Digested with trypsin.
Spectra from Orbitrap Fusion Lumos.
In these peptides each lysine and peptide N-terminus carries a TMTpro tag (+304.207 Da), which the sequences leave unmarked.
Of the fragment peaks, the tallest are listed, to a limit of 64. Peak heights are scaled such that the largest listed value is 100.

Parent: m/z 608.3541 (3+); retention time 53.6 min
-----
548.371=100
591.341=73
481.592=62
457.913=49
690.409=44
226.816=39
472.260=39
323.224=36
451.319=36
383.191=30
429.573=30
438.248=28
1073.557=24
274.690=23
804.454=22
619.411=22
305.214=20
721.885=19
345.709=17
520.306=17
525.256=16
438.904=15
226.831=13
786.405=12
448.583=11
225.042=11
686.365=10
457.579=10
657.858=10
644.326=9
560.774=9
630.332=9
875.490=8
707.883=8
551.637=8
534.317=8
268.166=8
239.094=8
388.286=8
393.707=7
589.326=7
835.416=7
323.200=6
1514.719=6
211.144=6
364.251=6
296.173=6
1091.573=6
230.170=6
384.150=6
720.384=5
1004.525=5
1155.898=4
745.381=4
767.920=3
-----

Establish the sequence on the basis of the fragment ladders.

A precursor at m/z 608.3541 with charge 3+ means a neutral mass of 1822.040 Da.

Stepping through the y ions from the C-terminus, beginning from water plus a proton (19.018):
y1 451.319: +432.301 = K(+304.21)
y2 548.371: +97.052 = P
y3 619.411: +71.040 = A
Remainder from the last y ion to MH+: 1203.64 = unidentified residues

b ions, from the N-terminus, starting at a proton (1.007):
b2 520.306: +519.299 = perhaps N + T, or Q + S, after taking off the terminal +304.21 (order unknown)
b3 591.341: +71.035 = A
b4 690.409: +99.068 = V
b5 804.454: +114.045 = N
b6 875.490: +71.036 = A
b7 1004.525: +129.035 = E
b8 1091.573: +87.048 = S

The complement of y 619.411 lies 113.07 from b 1091.573: L/I

These steps get as far as {519.299}AVNAESLAPK, leaving the gaps open. I and L are not distinguished.

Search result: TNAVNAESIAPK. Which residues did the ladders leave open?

519.299 = (tmtpro)-TN (calculated 519.298)
Its calculated mass is 1822.045 Da, and the precursor gives 1822.040.

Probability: 99%
Fragment assignments: [(274.690, "y2(2+)"), (305.214, "cleaved tag"), (451.319, "y1"), (520.306, "b2"), (548.371, "y2"), (591.341, "b3"), (619.411, "y3"), (690.409, "b4"), (804.454, "b5"), (875.490, "b6"), (1004.525, "b7"), (1073.557, "b8-H2O"), (1091.573, "b8")]